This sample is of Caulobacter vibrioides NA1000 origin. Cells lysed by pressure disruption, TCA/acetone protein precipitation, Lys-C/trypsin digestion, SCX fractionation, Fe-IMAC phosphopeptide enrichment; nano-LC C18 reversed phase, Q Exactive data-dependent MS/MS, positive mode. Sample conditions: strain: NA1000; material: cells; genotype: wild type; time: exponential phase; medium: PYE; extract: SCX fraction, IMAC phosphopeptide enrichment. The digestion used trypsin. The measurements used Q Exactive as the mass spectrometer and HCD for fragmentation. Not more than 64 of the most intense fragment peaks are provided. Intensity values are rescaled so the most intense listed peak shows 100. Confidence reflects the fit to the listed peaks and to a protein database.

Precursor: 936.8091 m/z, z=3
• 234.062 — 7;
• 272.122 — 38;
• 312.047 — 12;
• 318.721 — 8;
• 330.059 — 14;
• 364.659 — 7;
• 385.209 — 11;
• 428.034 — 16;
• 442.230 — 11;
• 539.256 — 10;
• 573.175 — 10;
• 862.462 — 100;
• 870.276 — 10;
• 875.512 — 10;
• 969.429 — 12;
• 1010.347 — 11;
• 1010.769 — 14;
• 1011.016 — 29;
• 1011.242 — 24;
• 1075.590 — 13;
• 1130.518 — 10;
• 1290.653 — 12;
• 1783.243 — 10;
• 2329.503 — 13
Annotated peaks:
- y8, 862.46
- b3, 272.12
- y10, 1075.59
- y12, 1290.65
- b5, 442.23
- b4, 385.21
- b11, 1130.52
Candidates, best first:
#1 [+27.9949]-SVGLGLM[+15.9949]GFHSFLQSQNVPFESALAK, probability 40%